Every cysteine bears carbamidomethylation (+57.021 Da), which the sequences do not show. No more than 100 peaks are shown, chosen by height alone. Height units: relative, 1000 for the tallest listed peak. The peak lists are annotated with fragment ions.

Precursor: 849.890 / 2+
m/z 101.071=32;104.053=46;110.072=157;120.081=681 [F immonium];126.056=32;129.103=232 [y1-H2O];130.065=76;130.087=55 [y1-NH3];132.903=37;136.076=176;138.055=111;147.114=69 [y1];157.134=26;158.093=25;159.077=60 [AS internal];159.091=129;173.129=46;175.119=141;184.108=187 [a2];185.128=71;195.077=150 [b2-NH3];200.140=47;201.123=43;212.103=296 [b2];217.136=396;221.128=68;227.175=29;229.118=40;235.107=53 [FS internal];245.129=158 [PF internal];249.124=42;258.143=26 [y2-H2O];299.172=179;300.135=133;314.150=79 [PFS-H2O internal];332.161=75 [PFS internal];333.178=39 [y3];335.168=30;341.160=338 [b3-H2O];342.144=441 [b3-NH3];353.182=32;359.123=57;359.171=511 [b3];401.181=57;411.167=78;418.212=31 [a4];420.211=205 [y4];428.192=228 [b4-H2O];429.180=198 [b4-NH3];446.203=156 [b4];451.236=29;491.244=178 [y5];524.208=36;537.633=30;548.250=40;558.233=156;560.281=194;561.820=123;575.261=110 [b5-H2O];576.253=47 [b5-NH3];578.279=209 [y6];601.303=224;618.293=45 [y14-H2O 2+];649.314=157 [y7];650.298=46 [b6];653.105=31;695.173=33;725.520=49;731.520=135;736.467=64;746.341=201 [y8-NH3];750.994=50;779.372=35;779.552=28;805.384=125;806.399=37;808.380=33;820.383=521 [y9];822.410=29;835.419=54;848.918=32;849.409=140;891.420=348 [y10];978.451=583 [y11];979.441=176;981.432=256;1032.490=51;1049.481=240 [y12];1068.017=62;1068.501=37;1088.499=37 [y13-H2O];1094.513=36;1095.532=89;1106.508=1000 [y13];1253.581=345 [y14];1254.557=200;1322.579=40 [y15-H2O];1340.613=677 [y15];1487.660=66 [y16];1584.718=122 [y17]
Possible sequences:
1) NPFSFGASAGNASASGEK, 0.99
Mods: none | Theoretical neutral mass: 1697.7645 Da | Intensity explained: 65% | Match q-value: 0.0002 | Source protein: Uncharacterized protein (Tb03.3K10.170, Q57V68) | Measured neutral mass: 1697.765 Da | Order not shown by the fragments: G10-N11, G16-E17

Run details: The sample comes from Trypanosoma brucei. Recorded for this sample: material: cells; time: bloodstream form. Protein digestion was performed with trypsin. Spectra from Q Exactive. Peaks come from MaxQuant's processed lists, in which most multiply charged fragments are given as 1+.